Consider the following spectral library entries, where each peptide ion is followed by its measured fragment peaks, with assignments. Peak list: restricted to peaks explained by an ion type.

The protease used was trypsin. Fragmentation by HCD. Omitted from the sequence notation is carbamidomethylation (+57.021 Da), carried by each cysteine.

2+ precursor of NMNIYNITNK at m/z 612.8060
pico 129.10 intens. 753 [y1-H2O]
pico 136.08 intens. 457 [imm(Y)]
pico 147.11 intens. 745 [y1]
pico 218.10 intens. 1000 [a2]
pico 246.09 intens. 556 [b2]
pico 261.16 intens. 451 [y2]
pico 360.13 intens. 549 [b3]
pico 362.21 intens. 708 [y3]
pico 752.40 intens. 991 [y6]
pico 979.53 intens. 652 [y8]
Assignment confidence: 99%

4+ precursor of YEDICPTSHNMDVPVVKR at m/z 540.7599
pico 175.12 intens. 680 [y1]
pico 200.14 intens. 312 [y5³⁺]
pico 265.12 intens. 612 [a2]
pico 293.11 intens. 338 [b2]
pico 299.71 intens. 433 [y5²⁺]
pico 402.28 intens. 330 [y3]
pico 408.14 intens. 302 [b3]
pico 501.35 intens. 196 [y4]
pico 597.82 intens. 187 [y10²⁺]
pico 598.40 intens. 1000 [y5]
pico 641.34 intens. 109 [y11²⁺]
pico 691.87 intens. 105 [y12²⁺]
pico 697.47 intens. 193 [y6]
pico 740.39 intens. 526 [y13²⁺]
pico 812.51 intens. 140 [y7]
pico 943.54 intens. 178 [y8]
pico 1057.59 intens. 143 [y9]
Assignment confidence: 99%

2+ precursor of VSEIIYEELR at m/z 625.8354
pico 136.07 intens. 418 [imm(Y)]
pico 159.11 intens. 377 [a2]
pico 298.14 intens. 650 [b3-H2O]
pico 546.29 intens. 534 [y4]
pico 709.35 intens. 916 [y5]
pico 822.44 intens. 1000 [y6]
pico 935.53 intens. 471 [y7]
pico 1064.56 intens. 685 [y8]
pico 1151.60 intens. 401 [y9]
Assignment confidence: 99%

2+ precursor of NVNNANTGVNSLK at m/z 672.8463
pico 186.12 intens. 1000 [a2]
pico 214.12 intens. 349 [b2]
pico 229.09 intens. 96 [internal-NN]
pico 260.19 intens. 70 [y2]
pico 461.27 intens. 187 [y4]
pico 617.36 intens. 144 [y6]
pico 718.41 intens. 250 [y7]
pico 832.45 intens. 340 [y8]
pico 903.49 intens. 281 [y9]
pico 1017.53 intens. 175 [y10]
pico 1114.54 intens. 127 [y11-NH3]
pico 1131.59 intens. 306 [y11]
Assignment confidence: 99%

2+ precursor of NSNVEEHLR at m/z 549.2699
pico 175.12 intens. 380 [y1]
pico 202.08 intens. 1000 [b2]
pico 288.21 intens. 340 [y2]
pico 425.26 intens. 375 [y3]
pico 683.35 intens. 796 [y5]
pico 782.42 intens. 496 [y6]
pico 896.46 intens. 539 [y7]
Assignment confidence: 99%